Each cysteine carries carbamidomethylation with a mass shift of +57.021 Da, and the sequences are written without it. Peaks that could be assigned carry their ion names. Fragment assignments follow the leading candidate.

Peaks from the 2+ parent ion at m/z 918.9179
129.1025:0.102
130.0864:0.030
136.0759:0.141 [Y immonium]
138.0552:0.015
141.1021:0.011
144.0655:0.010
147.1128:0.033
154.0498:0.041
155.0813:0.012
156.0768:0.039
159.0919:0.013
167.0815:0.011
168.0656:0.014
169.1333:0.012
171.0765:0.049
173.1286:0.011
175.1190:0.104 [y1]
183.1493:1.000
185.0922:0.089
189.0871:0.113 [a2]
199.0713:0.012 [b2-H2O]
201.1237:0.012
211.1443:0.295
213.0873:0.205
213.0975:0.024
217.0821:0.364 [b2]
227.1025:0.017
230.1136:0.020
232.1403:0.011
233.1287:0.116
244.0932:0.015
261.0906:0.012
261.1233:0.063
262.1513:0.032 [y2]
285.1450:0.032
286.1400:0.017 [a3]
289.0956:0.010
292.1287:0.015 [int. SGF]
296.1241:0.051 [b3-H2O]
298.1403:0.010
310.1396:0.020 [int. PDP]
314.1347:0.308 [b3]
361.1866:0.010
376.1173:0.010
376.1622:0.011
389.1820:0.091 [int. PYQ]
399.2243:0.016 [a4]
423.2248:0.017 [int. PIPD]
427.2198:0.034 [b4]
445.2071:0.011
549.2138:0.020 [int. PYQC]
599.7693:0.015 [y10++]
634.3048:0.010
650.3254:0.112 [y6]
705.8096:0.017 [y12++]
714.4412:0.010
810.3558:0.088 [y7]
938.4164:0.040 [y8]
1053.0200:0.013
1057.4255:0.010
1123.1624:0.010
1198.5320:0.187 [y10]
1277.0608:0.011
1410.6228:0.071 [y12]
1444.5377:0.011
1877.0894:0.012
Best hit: SEPIPDPYQCPSGFSR
Estimated probability: 0.99
Share of listed intensity explained: 43%; Bond coverage: 9 of 15; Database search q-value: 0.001; Observed mass: 1835.821 Da

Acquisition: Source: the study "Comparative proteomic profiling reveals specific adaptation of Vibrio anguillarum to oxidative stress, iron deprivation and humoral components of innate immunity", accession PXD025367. The study examines how the fish pathogen Vibrio anguillarum adapts its proteome to conditions mimicking vibriosis: growth phase, oxidative stress, iron limitation and exposure to salmon serum (complement). Cell pellets and secretomes were profiled by label-free proteomics. enzyme=trypsin. Data were collected with HCD fragmentation on Q Exactive.